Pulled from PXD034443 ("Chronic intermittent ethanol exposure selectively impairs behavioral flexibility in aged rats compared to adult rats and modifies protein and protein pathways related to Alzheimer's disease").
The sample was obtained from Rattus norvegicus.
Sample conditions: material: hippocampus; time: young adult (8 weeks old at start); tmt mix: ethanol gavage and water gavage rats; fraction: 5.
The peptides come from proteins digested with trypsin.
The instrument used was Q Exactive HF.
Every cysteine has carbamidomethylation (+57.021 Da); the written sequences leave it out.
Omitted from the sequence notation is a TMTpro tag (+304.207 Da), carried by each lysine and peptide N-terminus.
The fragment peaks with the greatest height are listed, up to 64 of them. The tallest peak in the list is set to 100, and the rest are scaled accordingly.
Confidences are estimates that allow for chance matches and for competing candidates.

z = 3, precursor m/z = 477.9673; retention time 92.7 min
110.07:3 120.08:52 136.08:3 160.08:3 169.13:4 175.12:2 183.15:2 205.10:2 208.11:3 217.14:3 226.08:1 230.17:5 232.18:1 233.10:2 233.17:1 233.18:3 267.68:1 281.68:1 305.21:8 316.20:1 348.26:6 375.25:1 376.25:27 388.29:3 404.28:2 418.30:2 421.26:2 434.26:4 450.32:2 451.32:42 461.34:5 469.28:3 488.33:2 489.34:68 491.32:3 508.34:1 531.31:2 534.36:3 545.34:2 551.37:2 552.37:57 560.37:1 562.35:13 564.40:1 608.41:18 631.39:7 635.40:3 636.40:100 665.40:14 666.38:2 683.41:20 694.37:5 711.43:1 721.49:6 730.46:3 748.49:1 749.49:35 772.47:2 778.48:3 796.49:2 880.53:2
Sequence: ALFLMTK
Confidence in the match: 99%
PTMs: only the fixed ones | Formula: C55[13C]14H116N10[15N]4O15S | Intensity explained: 82% | Backbone bonds with an ion: 6 of 6 | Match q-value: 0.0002
Fragment matches: 120.08: imm F | 205.10: internal-MT-CO | 233.10: internal-MT | 267.68: y2-H2O++ | 305.21: intact tag | 348.26: a1 | 376.25: b1 | 451.32: y1 | 461.34: a2 | 489.34: b2 | 534.36: y2-H2O | 552.37: y2 | 608.41: a3 | 636.40: b3 | 665.40: y3-H2O | 666.38: y3-NH3 | 683.41: y3 | 721.49: a4 | 749.49: b4 | 778.48: y4-H2O | 796.49: y4 | 880.53: b5